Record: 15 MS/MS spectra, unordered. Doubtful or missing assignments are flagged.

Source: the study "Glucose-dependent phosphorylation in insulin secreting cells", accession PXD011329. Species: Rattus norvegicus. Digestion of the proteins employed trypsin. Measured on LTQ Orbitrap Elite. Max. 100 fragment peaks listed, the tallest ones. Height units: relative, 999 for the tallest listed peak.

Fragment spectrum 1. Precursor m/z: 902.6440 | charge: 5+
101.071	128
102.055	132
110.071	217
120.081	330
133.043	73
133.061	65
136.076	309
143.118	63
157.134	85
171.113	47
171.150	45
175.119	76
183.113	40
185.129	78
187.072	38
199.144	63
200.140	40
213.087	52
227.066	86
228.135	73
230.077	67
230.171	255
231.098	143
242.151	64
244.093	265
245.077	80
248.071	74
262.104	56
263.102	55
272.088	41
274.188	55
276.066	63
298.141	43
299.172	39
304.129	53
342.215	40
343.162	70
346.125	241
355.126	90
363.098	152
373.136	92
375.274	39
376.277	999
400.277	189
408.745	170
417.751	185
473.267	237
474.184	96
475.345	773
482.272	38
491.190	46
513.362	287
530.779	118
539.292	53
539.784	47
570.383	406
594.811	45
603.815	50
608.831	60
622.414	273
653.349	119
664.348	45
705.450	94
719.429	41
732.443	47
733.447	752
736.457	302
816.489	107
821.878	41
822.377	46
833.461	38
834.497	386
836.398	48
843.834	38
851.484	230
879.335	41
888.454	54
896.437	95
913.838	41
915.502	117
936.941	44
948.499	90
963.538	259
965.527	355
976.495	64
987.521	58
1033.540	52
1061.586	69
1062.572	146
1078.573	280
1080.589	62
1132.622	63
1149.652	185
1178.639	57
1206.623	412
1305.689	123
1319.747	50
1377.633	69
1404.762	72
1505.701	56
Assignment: no confident match
Neutral mass: 4508.184 Da

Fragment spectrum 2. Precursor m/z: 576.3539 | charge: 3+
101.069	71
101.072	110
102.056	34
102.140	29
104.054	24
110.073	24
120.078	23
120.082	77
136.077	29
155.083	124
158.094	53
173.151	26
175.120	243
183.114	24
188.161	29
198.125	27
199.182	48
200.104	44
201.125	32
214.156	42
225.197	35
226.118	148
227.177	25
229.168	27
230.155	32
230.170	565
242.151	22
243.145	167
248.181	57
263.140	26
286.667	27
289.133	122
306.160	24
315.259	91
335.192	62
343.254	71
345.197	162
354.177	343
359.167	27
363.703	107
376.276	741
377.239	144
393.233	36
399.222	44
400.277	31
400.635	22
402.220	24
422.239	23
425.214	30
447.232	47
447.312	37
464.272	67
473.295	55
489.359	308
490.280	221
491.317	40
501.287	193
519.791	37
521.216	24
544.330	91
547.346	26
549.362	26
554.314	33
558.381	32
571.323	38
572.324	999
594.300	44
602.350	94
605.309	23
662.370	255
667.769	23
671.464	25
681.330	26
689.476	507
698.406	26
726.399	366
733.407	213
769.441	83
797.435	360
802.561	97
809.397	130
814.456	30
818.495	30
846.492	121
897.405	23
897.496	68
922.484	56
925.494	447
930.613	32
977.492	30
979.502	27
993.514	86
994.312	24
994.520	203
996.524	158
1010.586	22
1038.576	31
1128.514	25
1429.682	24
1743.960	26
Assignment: unassigned
Neutral mass: 1726.040 Da

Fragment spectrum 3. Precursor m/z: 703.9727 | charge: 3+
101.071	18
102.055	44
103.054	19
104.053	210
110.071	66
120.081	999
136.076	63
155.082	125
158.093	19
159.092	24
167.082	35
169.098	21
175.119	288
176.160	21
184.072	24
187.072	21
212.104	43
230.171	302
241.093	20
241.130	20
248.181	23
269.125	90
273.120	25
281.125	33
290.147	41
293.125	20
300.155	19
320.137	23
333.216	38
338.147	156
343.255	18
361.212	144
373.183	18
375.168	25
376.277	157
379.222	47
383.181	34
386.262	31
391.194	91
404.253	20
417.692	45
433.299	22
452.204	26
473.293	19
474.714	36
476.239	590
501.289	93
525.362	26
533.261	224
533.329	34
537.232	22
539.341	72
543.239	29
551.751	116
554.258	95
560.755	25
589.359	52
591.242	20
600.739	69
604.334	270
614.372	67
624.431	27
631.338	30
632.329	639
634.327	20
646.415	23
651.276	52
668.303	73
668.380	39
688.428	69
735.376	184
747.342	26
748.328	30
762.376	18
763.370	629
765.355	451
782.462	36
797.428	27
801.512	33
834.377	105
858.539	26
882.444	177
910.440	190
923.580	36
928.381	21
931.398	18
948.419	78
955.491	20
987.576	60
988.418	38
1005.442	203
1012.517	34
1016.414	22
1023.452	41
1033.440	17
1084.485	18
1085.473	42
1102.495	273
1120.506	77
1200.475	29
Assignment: [TMT6plex]-MNGVMFPGNS[Phospho]PNYTDR as its M+1 isotope
Certainty: 90%
Formula: C84[13C]4H135N23[15N]O30PS2 | Calculated mass: 2107.9060 Da | Backbone bonds with an ion: 8 of 15 | Neutral mass: 2108.896 Da (M+1 peak) | Residues the ladder does not order: N2-F6, P7-S10
Marked peaks: 104.053 = M immonium; 120.081 = F immonium; 136.076 = Y immonium; 158.093 = y1-NH3; 175.119 = y1; 230.171 = whole tag; 269.125 = internal PGN; 273.120 = y2-NH3; 290.147 = y2; 333.216 = a1; 361.212 = b1; 373.183 = y3-H2O; 375.168 = internal PNY; 383.181 = y6(2+); 391.194 = y3; 417.692 = y7-H3PO4(2+); 474.714 = y8-H3PO4(2+); 537.232 = y4-NH3; 551.751 = y10-H3PO4(2+); 554.258 = y4; 591.242 = internal PNYTD; 600.739 = y10(2+); 651.276 = y5-NH3; 668.303 = y5; 747.342 = y6-H2O; 748.328 = y6-NH3; 765.355 = y6; 834.377 = y7-H3PO4; 948.419 = y8-H3PO4; 1005.442 = y9-H3PO4; 1102.495 = y10-H3PO4; 1200.475 = y10

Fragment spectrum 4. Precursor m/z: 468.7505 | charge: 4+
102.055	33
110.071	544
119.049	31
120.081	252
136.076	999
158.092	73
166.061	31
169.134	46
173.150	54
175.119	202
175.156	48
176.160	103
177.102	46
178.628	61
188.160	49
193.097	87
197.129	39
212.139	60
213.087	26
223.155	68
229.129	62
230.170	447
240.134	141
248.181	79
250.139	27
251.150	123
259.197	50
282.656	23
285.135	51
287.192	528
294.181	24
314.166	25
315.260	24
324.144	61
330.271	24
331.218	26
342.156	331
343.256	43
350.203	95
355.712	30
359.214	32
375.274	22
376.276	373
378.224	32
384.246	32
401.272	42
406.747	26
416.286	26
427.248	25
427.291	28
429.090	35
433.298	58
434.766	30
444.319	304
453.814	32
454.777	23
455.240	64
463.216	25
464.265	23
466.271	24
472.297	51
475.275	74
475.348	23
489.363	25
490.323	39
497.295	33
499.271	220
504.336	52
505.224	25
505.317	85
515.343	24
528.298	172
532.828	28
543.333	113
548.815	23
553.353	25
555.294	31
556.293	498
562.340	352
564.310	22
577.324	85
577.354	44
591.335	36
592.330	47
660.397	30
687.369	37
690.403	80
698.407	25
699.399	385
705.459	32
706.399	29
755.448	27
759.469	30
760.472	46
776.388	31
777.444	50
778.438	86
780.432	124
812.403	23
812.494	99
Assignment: no peptide assigned
Neutral mass: 1870.973 Da

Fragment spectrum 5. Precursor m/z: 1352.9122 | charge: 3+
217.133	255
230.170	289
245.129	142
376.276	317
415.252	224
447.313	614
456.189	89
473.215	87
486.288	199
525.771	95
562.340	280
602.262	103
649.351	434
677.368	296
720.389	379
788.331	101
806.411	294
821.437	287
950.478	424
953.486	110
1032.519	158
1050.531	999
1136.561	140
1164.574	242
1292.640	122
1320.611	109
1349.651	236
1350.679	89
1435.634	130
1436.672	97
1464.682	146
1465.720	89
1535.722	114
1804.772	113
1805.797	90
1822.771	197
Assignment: no confident match
Neutral mass: 4055.715 Da

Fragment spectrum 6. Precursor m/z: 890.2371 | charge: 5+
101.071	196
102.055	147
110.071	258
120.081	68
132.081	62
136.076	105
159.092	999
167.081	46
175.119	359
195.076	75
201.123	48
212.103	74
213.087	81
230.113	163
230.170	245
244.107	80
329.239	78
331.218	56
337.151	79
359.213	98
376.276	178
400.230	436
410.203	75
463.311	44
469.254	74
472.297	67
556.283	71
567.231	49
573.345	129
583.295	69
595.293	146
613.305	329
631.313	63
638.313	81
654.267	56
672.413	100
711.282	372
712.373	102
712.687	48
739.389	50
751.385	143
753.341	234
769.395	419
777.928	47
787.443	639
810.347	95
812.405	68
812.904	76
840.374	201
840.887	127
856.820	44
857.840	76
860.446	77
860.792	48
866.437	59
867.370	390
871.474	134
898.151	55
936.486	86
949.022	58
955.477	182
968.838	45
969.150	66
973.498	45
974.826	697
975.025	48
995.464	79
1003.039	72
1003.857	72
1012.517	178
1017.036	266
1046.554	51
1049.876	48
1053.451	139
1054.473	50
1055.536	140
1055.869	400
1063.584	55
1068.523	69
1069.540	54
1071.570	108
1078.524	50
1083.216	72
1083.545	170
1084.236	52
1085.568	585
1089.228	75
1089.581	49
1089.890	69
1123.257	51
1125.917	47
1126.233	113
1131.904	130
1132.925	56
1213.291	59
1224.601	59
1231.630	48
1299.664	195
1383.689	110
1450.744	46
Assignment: no confident match
Neutral mass: 4446.149 Da

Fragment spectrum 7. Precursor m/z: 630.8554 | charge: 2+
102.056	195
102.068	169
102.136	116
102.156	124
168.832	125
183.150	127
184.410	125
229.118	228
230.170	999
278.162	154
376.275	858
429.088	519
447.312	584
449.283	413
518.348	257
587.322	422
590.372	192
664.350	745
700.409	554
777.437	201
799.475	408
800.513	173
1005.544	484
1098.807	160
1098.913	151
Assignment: none found
Neutral mass: 1259.696 Da

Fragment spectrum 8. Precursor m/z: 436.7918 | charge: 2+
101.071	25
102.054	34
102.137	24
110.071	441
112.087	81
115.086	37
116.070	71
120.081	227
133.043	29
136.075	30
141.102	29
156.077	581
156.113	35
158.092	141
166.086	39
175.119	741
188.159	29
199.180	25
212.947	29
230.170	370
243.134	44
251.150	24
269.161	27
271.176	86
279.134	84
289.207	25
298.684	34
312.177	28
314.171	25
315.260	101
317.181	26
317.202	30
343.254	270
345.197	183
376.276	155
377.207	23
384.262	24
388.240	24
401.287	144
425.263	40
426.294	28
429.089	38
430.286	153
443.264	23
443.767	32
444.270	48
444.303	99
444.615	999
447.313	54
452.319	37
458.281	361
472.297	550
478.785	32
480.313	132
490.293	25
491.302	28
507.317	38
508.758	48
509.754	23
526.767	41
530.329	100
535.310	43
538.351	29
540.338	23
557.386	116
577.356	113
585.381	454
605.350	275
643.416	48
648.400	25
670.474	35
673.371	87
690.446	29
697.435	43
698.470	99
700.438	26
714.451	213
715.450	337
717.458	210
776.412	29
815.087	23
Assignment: no peptide assigned
Neutral mass: 871.569 Da

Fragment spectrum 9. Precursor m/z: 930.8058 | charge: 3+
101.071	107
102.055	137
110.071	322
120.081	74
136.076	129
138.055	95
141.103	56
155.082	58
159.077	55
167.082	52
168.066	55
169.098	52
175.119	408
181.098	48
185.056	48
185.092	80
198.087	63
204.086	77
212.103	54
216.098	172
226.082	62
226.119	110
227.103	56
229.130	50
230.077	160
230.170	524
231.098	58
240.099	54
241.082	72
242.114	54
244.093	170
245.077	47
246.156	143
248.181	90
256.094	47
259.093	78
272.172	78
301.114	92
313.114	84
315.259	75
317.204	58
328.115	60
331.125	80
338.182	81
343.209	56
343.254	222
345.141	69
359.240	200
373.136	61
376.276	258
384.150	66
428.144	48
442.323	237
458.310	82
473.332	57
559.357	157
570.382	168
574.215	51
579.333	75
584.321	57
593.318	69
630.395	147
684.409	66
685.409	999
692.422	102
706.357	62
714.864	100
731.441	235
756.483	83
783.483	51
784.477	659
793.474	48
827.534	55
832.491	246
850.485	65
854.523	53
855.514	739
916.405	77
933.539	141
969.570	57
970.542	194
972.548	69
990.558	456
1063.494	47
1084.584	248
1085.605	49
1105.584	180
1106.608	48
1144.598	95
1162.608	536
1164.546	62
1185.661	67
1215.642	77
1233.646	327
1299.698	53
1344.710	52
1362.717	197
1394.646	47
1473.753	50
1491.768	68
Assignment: unidentified
Neutral mass: 2789.396 Da

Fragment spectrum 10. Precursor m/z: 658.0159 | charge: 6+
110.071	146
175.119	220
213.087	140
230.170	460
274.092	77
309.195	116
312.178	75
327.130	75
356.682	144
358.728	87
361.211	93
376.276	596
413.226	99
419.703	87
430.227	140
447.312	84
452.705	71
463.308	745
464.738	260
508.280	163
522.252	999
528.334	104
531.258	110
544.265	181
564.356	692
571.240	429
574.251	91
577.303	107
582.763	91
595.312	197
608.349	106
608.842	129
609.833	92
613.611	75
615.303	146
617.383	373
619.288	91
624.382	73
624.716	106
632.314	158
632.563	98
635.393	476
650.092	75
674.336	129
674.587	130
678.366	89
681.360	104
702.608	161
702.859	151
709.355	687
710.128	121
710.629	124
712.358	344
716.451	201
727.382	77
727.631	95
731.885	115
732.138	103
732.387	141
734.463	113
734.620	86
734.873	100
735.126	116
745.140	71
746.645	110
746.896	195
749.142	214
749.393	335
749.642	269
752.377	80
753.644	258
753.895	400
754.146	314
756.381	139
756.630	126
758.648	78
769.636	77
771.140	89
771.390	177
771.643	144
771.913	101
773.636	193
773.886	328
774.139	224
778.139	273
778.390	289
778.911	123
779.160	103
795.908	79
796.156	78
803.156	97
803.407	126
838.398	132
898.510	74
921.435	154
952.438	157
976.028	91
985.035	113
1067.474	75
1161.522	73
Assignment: unknown
Neutral mass: 3942.052 Da

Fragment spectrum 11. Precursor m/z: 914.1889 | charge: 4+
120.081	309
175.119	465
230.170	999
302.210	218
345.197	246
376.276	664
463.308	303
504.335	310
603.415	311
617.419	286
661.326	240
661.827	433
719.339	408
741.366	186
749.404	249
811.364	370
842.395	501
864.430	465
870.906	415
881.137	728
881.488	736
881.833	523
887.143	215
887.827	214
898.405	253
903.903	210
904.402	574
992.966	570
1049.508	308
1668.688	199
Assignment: [TMT6plex]-C[Carbamidomethyl]LNDFVEAQMTYYAQC[Carbamidomethyl]YQYMLDLQK[TMT6plex]
Certainty: 30%
Competing matches: [TMT6plex]-ILFYDS[Phospho]EQDK[TMT6plex]EQS[Phospho]NPYM[Oxidation]VLDIDK[TMT6plex] (10%); something else (60%)
Neutral mass: 3652.726 Da
Marked peaks, assuming the first: 120.081 = F immonium; 230.170 = whole tag; 376.276 = y1; 504.335 = y2; 617.419 = y3; 1049.508 = y14-H2O(2+)

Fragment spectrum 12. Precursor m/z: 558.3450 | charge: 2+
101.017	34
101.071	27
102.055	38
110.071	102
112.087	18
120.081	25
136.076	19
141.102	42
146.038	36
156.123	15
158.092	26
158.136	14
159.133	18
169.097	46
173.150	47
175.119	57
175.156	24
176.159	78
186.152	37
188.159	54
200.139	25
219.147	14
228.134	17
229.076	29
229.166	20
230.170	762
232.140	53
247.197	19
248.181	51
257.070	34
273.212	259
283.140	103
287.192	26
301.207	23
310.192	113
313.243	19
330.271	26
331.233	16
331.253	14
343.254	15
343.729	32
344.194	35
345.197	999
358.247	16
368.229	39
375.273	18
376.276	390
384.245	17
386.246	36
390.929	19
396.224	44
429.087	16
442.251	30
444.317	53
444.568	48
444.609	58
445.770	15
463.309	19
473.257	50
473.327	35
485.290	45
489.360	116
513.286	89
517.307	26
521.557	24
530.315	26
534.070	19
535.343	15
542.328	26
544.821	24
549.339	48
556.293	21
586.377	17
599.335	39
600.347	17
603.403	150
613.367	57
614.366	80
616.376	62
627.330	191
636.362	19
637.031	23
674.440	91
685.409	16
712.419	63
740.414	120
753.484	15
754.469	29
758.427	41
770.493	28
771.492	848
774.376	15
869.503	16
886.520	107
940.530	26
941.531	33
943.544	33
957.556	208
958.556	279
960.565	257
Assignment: no reliable match
Neutral mass: 1114.675 Da

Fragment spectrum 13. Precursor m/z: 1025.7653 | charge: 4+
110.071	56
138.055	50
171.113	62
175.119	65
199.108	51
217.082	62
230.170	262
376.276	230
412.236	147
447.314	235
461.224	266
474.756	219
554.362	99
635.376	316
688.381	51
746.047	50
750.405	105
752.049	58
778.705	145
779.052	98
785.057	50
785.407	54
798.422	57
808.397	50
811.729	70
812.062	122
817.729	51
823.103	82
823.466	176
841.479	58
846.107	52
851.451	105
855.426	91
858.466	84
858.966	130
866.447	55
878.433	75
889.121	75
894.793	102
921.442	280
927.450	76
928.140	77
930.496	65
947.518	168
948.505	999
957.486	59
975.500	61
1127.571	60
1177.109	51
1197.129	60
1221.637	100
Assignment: not identified
Neutral mass: 4099.032 Da

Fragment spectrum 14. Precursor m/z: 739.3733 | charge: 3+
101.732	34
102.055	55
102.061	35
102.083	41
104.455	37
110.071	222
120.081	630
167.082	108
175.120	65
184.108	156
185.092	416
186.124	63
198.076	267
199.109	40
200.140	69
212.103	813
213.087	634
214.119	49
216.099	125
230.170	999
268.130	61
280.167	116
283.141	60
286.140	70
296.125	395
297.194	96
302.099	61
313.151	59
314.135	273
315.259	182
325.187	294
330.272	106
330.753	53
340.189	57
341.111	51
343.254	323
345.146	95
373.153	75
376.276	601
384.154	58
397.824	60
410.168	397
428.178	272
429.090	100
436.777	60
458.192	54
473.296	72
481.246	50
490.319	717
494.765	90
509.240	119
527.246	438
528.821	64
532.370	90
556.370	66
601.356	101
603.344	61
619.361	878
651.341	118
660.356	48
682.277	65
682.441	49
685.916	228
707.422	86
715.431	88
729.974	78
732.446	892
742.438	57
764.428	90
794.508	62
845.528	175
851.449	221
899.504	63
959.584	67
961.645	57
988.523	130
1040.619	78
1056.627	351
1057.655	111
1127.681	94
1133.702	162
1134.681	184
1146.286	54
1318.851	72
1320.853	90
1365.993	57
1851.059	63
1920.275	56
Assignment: no peptide assigned
Neutral mass: 2215.098 Da

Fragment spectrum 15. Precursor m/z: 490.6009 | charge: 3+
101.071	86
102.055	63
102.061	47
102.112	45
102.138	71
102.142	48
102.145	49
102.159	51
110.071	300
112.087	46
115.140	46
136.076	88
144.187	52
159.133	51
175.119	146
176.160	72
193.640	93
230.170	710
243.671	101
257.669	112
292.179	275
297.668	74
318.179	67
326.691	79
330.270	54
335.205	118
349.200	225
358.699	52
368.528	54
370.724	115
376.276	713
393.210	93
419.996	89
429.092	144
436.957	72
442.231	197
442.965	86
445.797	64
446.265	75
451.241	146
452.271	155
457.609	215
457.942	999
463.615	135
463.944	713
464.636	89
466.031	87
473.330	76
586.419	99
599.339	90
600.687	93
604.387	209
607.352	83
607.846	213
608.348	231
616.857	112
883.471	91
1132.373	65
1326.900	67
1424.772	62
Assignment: [TMT6plex]-RQS[Phospho]NADIK[TMT6plex]
Certainty: 95%
Formula: C53[13C]8H107N16[15N]2O21P | Calculated mass: 1468.7805 Da | Backbone bonds with an ion: 4 of 7 | Protein match: Dedicator of cytokinesis 11 (Dock11, A0A0G2JV16) | Position in protein: 795-802 | Taxon: Rattus norvegicus | Neutral mass: 1468.781 Da | Residues the ladder does not order: S3-A5, D6-I7
Marked peaks: 101.071 = Q immonium; 112.087 = R-NH3 immonium; 193.640 = b1(2+); 230.170 = whole tag; 257.669 = b2(2+); 292.179 = b3-H3PO4(2+); 349.200 = b4-H3PO4(2+); 376.276 = y1; 442.231 = b6-H3PO4(2+); 457.942 = parent-H3PO4(3+); 604.387 = y3; 883.471 = b6-H3PO4